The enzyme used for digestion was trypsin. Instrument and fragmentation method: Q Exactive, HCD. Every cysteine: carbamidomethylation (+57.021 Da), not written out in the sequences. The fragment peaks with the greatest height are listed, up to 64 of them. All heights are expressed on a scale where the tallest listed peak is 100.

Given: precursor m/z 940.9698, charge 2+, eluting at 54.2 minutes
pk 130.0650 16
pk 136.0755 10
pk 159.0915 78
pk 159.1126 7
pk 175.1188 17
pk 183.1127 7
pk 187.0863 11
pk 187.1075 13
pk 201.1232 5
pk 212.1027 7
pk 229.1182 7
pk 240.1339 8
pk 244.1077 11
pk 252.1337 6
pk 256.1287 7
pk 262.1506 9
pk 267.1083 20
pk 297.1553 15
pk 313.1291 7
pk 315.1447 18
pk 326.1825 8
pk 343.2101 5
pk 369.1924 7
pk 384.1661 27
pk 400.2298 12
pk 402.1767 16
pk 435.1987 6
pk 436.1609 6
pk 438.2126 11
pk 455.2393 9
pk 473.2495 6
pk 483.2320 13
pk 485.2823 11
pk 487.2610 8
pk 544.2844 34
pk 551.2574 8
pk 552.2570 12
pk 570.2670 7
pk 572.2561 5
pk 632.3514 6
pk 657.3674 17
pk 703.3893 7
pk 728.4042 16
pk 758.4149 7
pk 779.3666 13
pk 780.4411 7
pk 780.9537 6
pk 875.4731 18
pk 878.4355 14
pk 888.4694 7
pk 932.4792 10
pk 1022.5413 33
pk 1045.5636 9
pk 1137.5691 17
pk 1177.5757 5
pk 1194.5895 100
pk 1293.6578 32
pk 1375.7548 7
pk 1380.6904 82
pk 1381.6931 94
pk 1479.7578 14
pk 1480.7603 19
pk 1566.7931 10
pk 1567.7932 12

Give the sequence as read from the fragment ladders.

The precursor at m/z 940.9698 with charge 2+ has a neutral mass of 1879.925 Da.

y-ion ladder, read starting at the C-terminus, from H2O plus a proton (19.018):
y1 175.1188: +156.1010 = R
y3 343.2101: +168.0913 = a gap consistent with A + P
y4 400.2298: +57.0197 = G
y5 487.2610: +87.0312 = S
y6 544.2844: +57.0234 = G
y7 657.3674: +113.0830 = L/I
y8 728.4042: +71.0368 = A
y9 875.4731: +147.0689 = F
y10 1022.5413: +147.0682 = F
y11 1137.5691: +115.0278 = D
y12 1194.5895: +57.0204 = G
y13 1293.6578: +99.0683 = V
y14 1380.6904: +87.0326 = S
y15 1479.7578: +99.0674 = V
y16 1566.7931: +87.0353 = S
What remains between the final y ion and the whole peptide (MH+)? 314.14 = a gap consistent with Q + W

The b-ion series, read from the N-terminus, with a start of 1.007 (one proton):
b? 315.1447: +314.1374 = a gap consistent with Q + W
b? 402.1767: +87.0320 = S

These steps get as far as [314.1374 Da]SVSVGDFFALGSG[168.0913 Da]R, leaving the gaps open. L stands for leucine or isoleucine, which have the same mass.

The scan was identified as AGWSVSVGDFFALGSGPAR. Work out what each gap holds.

314.1374 Da is AGW, whose residues add up to 314.138.
168.0913 Da is PA, whose residues add up to 168.090.
Total: 1879.922 Da calculated, 1879.925 Da from the precursor.

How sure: 0.99
What each peak is: 1194.59 y12, 1381.69 y14 M+1, 1380.69 y14, 159.09 immonium W, 544.28 y6, 1022.54 y10, 1293.66 y13, 384.17 b4-H2O, 1480.76 y15 M+1, 315.14 b3, 875.47 y9, 1137.57 y11, 175.12 y1, 657.37 y7, 402.18 b4, 728.40 y8, 1479.76 y15, 483.23 b5-H2O, 187.11 int SV, 1567.79 y16 M+1, 400.23 y4, 244.11 int GW, 1566.79 y16, 326.18 y3-NH3, 487.26 y5, 159.11 int SV-CO, 570.27 b6-H2O, 343.21 y3